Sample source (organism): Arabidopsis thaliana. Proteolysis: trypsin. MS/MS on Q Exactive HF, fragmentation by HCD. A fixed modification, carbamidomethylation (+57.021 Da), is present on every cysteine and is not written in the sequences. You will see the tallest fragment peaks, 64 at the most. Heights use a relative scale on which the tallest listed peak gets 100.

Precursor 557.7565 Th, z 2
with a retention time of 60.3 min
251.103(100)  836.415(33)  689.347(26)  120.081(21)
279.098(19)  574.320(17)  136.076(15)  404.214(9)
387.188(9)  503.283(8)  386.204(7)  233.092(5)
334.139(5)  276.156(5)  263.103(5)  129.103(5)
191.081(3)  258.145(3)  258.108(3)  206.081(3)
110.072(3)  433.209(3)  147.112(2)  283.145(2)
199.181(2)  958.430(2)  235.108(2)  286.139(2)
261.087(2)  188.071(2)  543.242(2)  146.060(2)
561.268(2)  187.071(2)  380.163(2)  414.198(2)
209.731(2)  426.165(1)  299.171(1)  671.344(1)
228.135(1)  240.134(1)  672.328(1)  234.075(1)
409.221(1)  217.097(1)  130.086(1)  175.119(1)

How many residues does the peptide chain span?
Length: 9 residues.

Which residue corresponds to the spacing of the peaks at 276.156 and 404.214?
Delta = 128.058; match: glutamine (Q) (residue mass 128.059).

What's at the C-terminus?
K, lysine.

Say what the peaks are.
mz,ion
147.11,y1 +K
276.16,y2 +E
404.21,y3 +Q
503.28,y4 +V
574.32,y5 +A
689.35,y6 +D
836.42,y7 +F
279.10,b2 +DY
426.17,b3 +F
129.10,y1-H2O
130.09,y1-NH3
258.15,y2-H2O
386.20,y3-H2O
387.19,y3-NH3
261.09,b2-H2O
251.10,a2
187.07,int DA
228.14,int VQ
235.11,int FD-CO
258.11,int QE
263.10,int FD
286.14,int DAV
299.17,int AVQ
334.14,int FDA
414.20,int DAVQ
433.21,int FDAV
120.08,immonium F
136.08,immonium Y

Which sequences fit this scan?
DYFDAVQEK
Posterior probability: 99%

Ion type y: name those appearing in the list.
y1, y2, y3, y4, y5, y6 and y7.

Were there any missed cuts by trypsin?
No site was missed.

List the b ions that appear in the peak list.
b2 and b3.

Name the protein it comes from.
Protein MANNAN SYNTHESIS-RELATED 2 (MSR2, Q0WPA5), residues 28 to 36 (not unique: other genes encoding it, 2).